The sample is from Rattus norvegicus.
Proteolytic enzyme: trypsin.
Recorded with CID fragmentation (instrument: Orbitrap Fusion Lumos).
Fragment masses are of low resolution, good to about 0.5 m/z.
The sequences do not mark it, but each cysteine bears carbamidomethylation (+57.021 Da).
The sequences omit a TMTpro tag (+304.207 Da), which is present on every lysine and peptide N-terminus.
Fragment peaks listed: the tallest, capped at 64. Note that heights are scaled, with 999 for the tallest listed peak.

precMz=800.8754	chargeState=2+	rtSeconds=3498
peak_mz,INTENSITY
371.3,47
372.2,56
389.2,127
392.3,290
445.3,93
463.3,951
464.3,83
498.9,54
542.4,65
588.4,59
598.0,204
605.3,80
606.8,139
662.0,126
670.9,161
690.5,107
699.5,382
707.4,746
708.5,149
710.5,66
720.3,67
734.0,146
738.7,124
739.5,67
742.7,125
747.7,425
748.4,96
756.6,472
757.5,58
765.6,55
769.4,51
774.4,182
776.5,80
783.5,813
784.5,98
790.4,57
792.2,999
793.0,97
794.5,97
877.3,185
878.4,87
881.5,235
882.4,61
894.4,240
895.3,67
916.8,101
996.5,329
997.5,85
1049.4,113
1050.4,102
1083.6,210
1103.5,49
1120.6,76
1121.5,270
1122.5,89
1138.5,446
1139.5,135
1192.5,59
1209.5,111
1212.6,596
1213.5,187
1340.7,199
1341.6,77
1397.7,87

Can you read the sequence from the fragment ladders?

Precursor record: m/z 800.8754 | charge 2+ | neutral mass 1599.736 Da.

y ions in order from the C-terminus, measured from water plus a proton (19.018):
y 389.2: +370.2 = residues not identified by this step
y 605.3: +216.1 = tentatively D + T, or E + S, order unknown
y 720.3: +115.0 = D
y 894.4: +174.1 = possibly S + S
y 1138.5: +244.1 = tentatively D + E, or F + P, or L/I + M, or M(+15.99) + P, order unknown
y 1209.5: +71.0 = A
From the last y ion to the intact peptide (MH+): 391.2 = S with the terminal +304.21

From the N-terminus, the b series, with one proton (1.007) as its origin:
b1 392.3: +391.3 = S with the terminal +304.21
b2 463.3: +71.0 = A
b4 707.4: +244.1 = tentatively D + E, or F + P, or L/I + M, or M(+15.99) + P, order unknown
b5 794.5: +87.1 = S
b6 881.5: +87.0 = S
b7 996.5: +115.0 = D
b8 1083.6: +87.1 = S
b9 1212.6: +129.0 = E
b10 1340.7: +128.1 = Q
b11 1397.7: +57.0 = G
Interval from the last b ion to the full peptide (MH+ less H2O): 185.0 = tentatively A + N, or G + Q, order unknown

Combined: SA<gap 244.1>SSDSEQG<gap 185.0>. These steps give only the mass of each gap.

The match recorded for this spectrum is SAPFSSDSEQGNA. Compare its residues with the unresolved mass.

244.1 Da is PF, whose residues add up to 244.121.
185.0 Da is NA, whose residues add up to 185.080.
The whole peptide comes to 1599.734 Da, against 1599.736 measured.

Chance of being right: 0.99
Peak annotations: 792.2 is precursor-H2O²⁺ | 463.3 is b2 | 707.4 is b4 | 1212.6 is b9 | 1138.5 is y11 | 996.5 is b7 | 392.3 is b1 | 1121.5 is y11-NH3 | 894.4 is y9 | 881.5 is b6 | 1083.6 is b8 | 1340.7 is b10 | 1213.5 is b9 M+1 | 877.3 is y9-NH3 | 708.5 is b4 M+1 | 1139.5 is y11 M+1 | 389.2 is y4 | 1209.5 is y12 | 794.5 is b5 | 445.3 is b2-H2O | 1122.5 is y11-NH3 M+1 | 1397.7 is b11 | 878.4 is y9-NH3 M+1 | 997.5 is b7 M+1 | 464.3 is b2 M+1 | 776.5 is b5-H2O | 605.3 is y6 | 1341.6 is b10 M+1 | 1120.6 is y11-H2O | 720.3 is y7 | 895.3 is y9 M+1 | 542.4 is b3-H2O | 882.4 is b6 M+1 | 1192.5 is y12-NH3 | 790.4 is y8-NH3 | 372.2 is y4-NH3 | 371.3 is y4-H2O